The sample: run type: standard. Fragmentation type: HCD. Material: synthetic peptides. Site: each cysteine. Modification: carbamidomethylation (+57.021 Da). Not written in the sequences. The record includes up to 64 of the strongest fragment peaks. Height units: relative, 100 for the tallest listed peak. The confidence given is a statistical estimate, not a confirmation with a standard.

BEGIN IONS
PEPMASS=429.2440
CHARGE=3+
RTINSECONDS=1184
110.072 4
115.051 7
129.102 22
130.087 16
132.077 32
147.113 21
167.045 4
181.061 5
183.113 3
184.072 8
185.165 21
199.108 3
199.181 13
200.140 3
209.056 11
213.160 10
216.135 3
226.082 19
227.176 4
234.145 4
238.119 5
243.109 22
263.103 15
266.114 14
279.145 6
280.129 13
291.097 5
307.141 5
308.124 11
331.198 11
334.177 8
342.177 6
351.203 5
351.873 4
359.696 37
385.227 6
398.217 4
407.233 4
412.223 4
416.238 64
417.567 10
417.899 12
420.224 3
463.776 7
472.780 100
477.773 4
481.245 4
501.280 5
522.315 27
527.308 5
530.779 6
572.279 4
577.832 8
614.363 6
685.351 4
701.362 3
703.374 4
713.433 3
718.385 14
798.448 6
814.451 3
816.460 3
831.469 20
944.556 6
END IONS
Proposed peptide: NQVLLGRSSPSK
Certainty: 0.99
Modified residues: none; Chemical formula: C54H96N18O18; Monoisotopic mass: 1284.7150 Da; Mass error: -3.7 ppm; Residues whose order the peaks leave open: N1-Q2, G6-S9
Peaks accounted for: 147.113 = y1; 234.145 = y2; 331.198 = y3; 718.385 = y7; 359.696 = y7^2; 831.469 = y8; 416.238 = y8^2; 944.556 = y9; 472.780 = y9^2; 522.315 = y10^2; 243.109 = b2; 342.177 = b3; 129.102 = y1-18; 130.087 = y1-17; 216.135 = y2-18; 701.362 = y7-17; 407.233 = y8-18^2; 463.776 = y9-18^2; 577.832 = y11-17^2; 226.082 = b2-17; 185.165 = VL-28 internal; 199.181 = LL-28 internal; 213.160 = VL internal; 227.176 = LL internal